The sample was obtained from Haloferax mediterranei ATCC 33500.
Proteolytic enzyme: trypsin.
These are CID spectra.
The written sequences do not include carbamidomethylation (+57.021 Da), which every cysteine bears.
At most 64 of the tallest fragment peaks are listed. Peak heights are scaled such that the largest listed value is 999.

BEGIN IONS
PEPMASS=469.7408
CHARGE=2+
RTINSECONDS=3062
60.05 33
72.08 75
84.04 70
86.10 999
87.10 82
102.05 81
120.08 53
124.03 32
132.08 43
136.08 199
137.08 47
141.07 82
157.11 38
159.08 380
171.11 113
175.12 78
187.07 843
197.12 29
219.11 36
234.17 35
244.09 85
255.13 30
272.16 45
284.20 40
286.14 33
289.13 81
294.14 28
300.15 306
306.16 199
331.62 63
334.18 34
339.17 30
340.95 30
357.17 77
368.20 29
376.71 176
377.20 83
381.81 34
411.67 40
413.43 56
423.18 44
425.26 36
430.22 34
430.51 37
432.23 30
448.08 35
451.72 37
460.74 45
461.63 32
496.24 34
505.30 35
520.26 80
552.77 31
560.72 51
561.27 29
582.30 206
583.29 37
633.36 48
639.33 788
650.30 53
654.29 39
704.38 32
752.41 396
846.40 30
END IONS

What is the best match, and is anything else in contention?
{"GELGIYMR": "very high, 98%"}

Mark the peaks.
{"175.12": "y1", "306.16": "y2", "582.30": "y4", "639.33": "y5", "752.41": "y6", "376.71": "y6^2+", "187.07": "b2", "300.15": "b3", "357.17": "b4", "157.11": "y1-H2O", "289.13": "y2-NH3", "368.20": "y6-NH3^2+", "432.23": "y7-H2O^2+", "339.17": "b4-H2O", "159.08": "a2", "272.16": "a3", "460.74": "precursor-H2O^2+", "171.11": "int. LG", "284.20": "int. LGI", "84.04": "imm E-H2O", "86.10": "imm L/I", "102.05": "imm E", "136.08": "imm Y"}

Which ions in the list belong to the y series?
y1, y2, y4, y5 and y6.

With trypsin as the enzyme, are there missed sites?
No missed sites.

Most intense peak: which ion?
The ion at m/z 86.10 is imm L/I, corresponding to the immonium ion of leucine or isoleucine.